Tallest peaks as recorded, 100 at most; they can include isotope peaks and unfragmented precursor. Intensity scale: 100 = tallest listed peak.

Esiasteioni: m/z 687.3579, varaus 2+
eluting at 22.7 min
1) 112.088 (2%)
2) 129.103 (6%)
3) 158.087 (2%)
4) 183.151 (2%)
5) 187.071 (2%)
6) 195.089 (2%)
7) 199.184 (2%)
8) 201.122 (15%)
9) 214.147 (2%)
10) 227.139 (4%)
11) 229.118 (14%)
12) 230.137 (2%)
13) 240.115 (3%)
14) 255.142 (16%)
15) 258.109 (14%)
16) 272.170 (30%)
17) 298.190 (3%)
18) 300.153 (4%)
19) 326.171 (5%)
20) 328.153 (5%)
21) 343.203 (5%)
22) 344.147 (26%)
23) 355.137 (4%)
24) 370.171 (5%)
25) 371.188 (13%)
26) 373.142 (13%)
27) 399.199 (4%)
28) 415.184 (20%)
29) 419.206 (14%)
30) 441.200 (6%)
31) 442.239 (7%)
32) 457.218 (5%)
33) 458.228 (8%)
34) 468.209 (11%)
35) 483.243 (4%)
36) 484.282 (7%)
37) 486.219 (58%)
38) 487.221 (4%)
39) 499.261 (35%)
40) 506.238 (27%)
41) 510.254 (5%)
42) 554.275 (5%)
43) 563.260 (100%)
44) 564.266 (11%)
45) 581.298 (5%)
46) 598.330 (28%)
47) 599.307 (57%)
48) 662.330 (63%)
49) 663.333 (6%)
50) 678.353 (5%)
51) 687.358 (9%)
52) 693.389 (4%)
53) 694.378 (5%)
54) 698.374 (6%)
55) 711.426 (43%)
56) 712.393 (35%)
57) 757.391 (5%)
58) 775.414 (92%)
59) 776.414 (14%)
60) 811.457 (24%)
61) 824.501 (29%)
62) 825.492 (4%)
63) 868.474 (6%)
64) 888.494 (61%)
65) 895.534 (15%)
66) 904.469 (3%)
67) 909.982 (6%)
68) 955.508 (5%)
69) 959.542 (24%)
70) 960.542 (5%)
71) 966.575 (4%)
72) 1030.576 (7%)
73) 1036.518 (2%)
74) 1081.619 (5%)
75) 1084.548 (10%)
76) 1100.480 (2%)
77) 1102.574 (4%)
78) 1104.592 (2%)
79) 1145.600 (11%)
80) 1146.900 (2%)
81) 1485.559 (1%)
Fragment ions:
  112.088 imm R-NH3
  187.071 internal-DA
  201.122 a2
  229.118 b2
  255.142 y2-NH3
  258.109 internal-DAA
  272.170 y2
  300.153 internal-IDA
  344.147 b3
  415.184 b4
  419.206 y3
  442.239 y4-CH4SO
  458.228 a5
  468.209 b5-H2O
  486.219 b5
  487.221 b5 13C
  499.261 y5-CH4SO
  506.238 y4
  563.260 y5
  564.266 y5 13C
  581.298 b6-H2O
  598.330 y6-CH4SO
  599.307 b6
  662.330 y6
  663.333 y6 13C
  678.353 prec-H2O 2+
  687.358 prec 2+
  694.378 b7-H2O
  712.393 b7
  757.391 y7-H2O
  775.414 y7
  776.414 y7 13C
  811.457 b8
  824.501 y8-CH4SO
  868.474 b9
  888.494 y8
  895.534 y9-CH4SO
  955.508 b10
  959.542 y9
  960.542 y9 13C
  966.575 y10-CH4SO
  1030.576 y10
  1084.548 b11-H2O
  1145.600 y11
Proposed peptide: DIDAAILVGSM(ox)PR - 0.50; or DLDAAILVGSM(ox)PR - 0.50

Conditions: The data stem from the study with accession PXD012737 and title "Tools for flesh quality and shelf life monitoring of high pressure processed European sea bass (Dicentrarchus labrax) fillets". This one is from Dicentrarchus labrax. Conditions of this sample: run type: pooled QC. Protein cleavage by trypsin. The spectra were recorded on TripleTOF 5600.